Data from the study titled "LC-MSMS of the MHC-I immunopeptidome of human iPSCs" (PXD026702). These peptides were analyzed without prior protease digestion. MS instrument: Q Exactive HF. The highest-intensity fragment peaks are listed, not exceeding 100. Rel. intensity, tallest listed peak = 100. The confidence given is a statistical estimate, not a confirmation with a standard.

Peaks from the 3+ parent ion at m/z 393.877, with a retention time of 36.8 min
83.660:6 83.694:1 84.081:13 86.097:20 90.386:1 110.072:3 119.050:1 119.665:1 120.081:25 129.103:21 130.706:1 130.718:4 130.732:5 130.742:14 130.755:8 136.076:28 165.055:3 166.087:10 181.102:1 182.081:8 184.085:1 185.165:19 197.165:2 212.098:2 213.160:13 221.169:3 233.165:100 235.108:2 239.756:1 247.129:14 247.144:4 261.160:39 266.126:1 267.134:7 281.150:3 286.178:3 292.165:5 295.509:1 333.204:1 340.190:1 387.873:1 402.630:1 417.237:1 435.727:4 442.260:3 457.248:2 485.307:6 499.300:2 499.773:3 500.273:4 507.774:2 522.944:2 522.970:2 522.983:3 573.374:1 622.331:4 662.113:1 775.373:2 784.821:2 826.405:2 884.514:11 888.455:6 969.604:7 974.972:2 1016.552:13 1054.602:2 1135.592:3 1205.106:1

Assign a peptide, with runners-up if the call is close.
YKLDKQHTF, probability 99%

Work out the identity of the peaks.
y1 = 166.087; y2 = 267.134; y6 = 775.373; y7 = 888.455; y8 = 1016.552; b2 = 292.165; b7++ = 457.248; b8++ = 507.774; y7-H2O++ = 435.727; y8-H2O++ = 499.773; precursor-H2O+++ = 387.873; internal KLDK = 485.307; imm(K-NH3) = 84.081; imm(L/I) = 86.097; imm(H) = 110.072; imm(F) = 120.081; imm(Y) = 136.076

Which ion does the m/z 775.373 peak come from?
The peak at m/z 775.373 is y6: the last 6 residues (DKQHTF), charge 1+.

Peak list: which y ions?
y1, y2, y6, y7 and y8.

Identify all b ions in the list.
b2, b7 and b8.

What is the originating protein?
Eukaryotic translation initiation factor 3 subunit B (EIF3B, P55884), residues 253 to 261.